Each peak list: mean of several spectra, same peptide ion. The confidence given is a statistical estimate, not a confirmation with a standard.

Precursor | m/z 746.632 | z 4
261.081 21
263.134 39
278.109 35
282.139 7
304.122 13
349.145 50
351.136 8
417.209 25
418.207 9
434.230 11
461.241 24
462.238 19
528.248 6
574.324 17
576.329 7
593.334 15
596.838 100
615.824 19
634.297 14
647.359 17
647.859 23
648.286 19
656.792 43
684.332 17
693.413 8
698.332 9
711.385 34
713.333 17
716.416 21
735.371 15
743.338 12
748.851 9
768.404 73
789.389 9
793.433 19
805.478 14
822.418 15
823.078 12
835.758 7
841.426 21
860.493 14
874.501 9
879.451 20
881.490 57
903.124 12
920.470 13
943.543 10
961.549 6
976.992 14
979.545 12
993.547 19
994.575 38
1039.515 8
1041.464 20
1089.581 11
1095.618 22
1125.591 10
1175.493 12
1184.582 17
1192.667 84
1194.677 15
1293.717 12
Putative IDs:
#1 YNAIGVYLHNAGGGDSTTPTLLGHLGAWK	high, 99%
Elemental formula: C135H203N37O40; Monoisotopic mass: 2982.4988 Da; Matched intensity: 59%
Peaks accounted for:
461.241	y4+
574.324	y5+
711.385	y6+
768.404	y7+
881.490	y8+
994.575	y9+
1095.618	y10+
1192.667	y11+
596.838	y11++
1293.717	y12+
647.359	y12++
976.992	y20++
789.389	y23+++
822.418	y24+++
841.426	y25+++
278.109	b2+
349.145	b3+
462.238	b4+
261.081	b2-NH3+
743.338	b15-NH3++
434.230	a4+
263.134	int(VY)
528.248	int(YLHN)
647.859	y12++ 13C

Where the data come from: This one is from Zea mays. Peptide fragmentation: CID.